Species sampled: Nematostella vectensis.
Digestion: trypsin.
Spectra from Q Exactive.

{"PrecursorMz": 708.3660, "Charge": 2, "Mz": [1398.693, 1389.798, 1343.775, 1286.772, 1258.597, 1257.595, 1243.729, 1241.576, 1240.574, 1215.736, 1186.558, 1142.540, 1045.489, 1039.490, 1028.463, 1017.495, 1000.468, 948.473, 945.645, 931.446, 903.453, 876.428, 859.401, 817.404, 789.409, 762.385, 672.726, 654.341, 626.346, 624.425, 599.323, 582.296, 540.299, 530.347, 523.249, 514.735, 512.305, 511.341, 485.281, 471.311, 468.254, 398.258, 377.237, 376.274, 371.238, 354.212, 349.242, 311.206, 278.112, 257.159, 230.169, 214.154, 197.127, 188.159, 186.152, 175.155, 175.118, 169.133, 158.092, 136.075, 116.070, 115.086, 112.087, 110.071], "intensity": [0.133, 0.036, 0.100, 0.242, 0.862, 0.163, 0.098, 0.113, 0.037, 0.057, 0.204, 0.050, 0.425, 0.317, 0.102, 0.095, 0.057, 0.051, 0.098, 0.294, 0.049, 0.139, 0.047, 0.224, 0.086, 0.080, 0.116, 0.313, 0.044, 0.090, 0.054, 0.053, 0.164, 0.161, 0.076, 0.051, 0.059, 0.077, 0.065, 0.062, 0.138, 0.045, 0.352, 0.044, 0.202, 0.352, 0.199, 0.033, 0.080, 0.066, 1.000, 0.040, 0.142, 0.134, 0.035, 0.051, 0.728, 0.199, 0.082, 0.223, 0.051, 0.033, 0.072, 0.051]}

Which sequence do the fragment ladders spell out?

Precursor (2+) at m/z 708.3660: neutral mass 1414.717 Da.

Stepping through the y ions from the C-terminus, beginning from water plus a proton (19.018):
y1 175.118: +156.100 = R
y3 371.238: +196.120 = perhaps P + V (order unknown)
y4 485.281: +114.043 = N
y5 599.323: +114.042 = N
y6 762.385: +163.062 = Y
y7 876.428: +114.043 = N
y8 1039.490: +163.062 = Y
Last y ion to whole peptide (MH+): 376.23 = F with the terminal +229.16

b fragments, read from the N-terminus, starting with one proton (1.007):
b1 377.237: +376.230 = F with the terminal +229.16
b2 540.299: +163.062 = Y
b3 654.341: +114.042 = N
b4 817.404: +163.063 = Y
b5 931.446: +114.042 = N
b6 1045.489: +114.043 = N
b7 1142.540: +97.051 = P
(MH+ - H2O) less the final b ion: 255.17 = perhaps R + V (order unknown)

From b 1142.540, y 175.118 and the neutral mass: 99.07 = V

(+229.16)-FYNYNNPVR, calculated mass 1414.720 Da, is the peptide that was matched.

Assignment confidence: near certain
Labelled peaks:
- 175.12: y1 +R
- 371.24: y3 +PV
- 485.28: y4 +N
- 599.32: y5 +N
- 762.39: y6 +Y
- 876.43: y7 +N
- 1039.49: y8 +Y
- 377.24: b1 +(+229.16)-F
- 540.30: b2 +Y
- 654.34: b3 +N
- 817.40: b4 +Y
- 931.45: b5 +N
- 1045.49: b6 +N
- 1142.54: b7 +P
- 158.09: y1-NH3
- 257.16: y2-NH3
- 354.21: y3-NH3
- 468.25: y4-NH3
- 582.30: y5-NH3
- 859.40: y7-NH3
- 1028.46: b6-NH3
- 349.24: a1
- 512.31: a2
- 626.35: a3
- 789.41: a4
- 903.45: a5
- 1017.50: a6
- 169.13: int(PV-CO)
- 197.13: int(PV)
- 278.11: int(YN)
- 112.09: Imm-R-NH3
- 136.08: Imm-Y
- 230.17: intact tag